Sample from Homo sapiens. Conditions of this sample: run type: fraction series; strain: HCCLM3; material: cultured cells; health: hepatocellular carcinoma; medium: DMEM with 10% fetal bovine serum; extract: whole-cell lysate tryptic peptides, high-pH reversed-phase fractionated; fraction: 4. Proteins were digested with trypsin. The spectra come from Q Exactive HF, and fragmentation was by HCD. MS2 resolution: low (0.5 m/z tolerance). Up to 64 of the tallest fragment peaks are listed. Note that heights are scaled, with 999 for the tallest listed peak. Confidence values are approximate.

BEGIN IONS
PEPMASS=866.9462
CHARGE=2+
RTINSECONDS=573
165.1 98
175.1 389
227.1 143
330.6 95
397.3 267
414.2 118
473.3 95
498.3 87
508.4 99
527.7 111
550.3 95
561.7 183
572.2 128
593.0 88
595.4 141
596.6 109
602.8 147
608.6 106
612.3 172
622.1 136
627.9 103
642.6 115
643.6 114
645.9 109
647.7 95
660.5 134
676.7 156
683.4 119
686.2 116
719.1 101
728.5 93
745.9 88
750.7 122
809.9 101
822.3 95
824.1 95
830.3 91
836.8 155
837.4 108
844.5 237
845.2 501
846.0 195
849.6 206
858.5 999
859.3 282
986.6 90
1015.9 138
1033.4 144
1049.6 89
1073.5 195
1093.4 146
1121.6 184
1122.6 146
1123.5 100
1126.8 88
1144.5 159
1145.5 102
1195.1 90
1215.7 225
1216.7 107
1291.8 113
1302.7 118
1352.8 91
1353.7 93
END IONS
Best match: RSHHAASTTTAPTPAAR
Est. probability: 99%
Mods: none; Elemental formula: C71H117N27O24; Calculated mass: 1731.8765 Da; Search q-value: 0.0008; Precursor neutral mass: 1731.878 Da; Stretches of unproven order: R1-H3, P12-T13, P14-A16
Peak identities:
ion	m/z
y1	175.1
b2-NH3	227.1
y4-NH3	397.3
y4	414.2
y5-NH3	498.3
b5-NH3	572.2
y6-NH3	595.4
y13²⁺	608.6
y6	612.3
b6 or b13²⁺	660.5
y7	683.4
b8-H2O	830.3
y10	986.6
y11	1073.5
b11	1121.6
b11 M+1	1122.6
y12	1144.5
y12 M+1	1145.5
y13	1215.7
y13 M+1	1216.7
b13-NH3	1302.7
y14	1352.8
y14 M+1	1353.7